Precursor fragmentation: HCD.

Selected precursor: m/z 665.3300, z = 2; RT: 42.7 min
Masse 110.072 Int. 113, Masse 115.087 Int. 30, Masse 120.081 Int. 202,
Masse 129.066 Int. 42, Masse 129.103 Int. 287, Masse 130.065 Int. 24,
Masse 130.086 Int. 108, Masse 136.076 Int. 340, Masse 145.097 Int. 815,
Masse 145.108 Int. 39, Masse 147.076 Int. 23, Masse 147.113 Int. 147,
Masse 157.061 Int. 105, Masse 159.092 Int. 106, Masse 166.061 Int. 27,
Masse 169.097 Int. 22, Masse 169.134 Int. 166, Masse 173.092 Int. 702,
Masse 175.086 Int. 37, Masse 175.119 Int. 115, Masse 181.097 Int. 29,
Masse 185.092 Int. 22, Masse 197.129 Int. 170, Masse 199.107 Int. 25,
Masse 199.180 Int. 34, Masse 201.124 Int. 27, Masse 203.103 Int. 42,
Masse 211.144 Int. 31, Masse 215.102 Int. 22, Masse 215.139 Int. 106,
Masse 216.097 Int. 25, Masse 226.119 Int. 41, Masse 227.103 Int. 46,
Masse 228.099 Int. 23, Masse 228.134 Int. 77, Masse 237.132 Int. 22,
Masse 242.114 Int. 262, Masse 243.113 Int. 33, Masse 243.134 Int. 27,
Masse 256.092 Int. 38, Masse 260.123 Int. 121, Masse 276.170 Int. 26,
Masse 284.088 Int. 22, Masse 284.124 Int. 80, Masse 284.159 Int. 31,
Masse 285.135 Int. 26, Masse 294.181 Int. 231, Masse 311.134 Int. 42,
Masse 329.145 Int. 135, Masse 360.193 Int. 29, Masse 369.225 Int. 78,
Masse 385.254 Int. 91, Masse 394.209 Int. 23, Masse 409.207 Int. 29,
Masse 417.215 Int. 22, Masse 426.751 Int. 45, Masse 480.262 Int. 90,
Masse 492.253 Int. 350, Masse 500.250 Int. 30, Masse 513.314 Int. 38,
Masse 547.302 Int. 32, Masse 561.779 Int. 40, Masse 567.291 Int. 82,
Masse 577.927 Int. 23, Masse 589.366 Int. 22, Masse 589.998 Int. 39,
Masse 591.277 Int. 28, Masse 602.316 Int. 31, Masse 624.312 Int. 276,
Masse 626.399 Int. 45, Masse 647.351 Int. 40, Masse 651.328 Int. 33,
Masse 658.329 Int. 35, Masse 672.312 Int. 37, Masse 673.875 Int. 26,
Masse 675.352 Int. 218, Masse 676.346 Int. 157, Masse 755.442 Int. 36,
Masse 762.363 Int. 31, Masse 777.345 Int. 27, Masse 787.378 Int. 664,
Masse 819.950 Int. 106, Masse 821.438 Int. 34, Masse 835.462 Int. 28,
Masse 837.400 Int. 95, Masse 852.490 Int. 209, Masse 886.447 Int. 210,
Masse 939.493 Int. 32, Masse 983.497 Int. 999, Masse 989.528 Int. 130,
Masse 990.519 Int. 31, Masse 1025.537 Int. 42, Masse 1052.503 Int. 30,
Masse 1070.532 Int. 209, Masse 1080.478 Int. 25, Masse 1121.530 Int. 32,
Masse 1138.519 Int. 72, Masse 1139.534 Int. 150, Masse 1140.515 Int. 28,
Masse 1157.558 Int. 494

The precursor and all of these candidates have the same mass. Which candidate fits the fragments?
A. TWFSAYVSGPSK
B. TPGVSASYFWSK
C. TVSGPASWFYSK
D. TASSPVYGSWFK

TASSPVYGSWFK, listed as D. The number of matched b and y ions is 1 for A, 3 for B, 2 for C and 13 for D.

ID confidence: confident, 99%
Peak labels:
120.081: Imm-F
129.103: y1-18
130.086: y1-17
136.076: Imm-Y
145.097: a2
147.113: y1
159.092: Imm-W
169.134: int(PV-28)
173.092: b2
185.092: int(SP)
197.129: int(PV)
242.114: b3-18
260.123: b3
276.170: y2-18
284.159: int(SPV)
294.181: y2
329.145: b4-18
360.193: int(PVY)
417.215: int(PVYG)
480.262: y3
492.253: y8^2
567.291: y4
624.312: y5
787.378: y6
886.447: y7
983.497: y8
1070.532: y9
1157.558: y10